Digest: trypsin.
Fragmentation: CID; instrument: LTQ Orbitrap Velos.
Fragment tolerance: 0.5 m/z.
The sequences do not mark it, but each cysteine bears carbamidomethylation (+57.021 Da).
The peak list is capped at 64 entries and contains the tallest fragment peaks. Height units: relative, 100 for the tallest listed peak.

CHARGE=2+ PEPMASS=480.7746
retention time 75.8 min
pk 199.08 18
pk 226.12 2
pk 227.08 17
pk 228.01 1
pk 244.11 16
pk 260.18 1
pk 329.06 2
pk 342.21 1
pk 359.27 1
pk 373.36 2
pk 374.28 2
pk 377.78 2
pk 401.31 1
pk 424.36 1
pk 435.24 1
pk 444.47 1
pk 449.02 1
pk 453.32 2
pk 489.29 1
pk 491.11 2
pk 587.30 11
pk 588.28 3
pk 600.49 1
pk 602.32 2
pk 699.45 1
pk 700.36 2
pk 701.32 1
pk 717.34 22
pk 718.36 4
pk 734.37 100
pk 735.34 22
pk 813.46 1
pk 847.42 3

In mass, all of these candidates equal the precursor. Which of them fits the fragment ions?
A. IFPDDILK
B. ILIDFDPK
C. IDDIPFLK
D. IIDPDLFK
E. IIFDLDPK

Option: E; peptide: IIFDLDPK. For the b and y ions, the match counts are 7 for A, 8 for B, 4 for C, 5 for D and 11 for E.

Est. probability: 0.99
Fragment annotation: 199.08 a(2); 226.12 y(2)-H2O; 227.08 b(2) or y(2)-NH3; 244.11 y(2); 587.30 y(5); 588.28 y(5) 13C; 602.32 b(5); 717.34 b(6); 718.36 b(6) 13C; 734.37 y(6); 735.34 y(6) 13C; 847.42 y(7)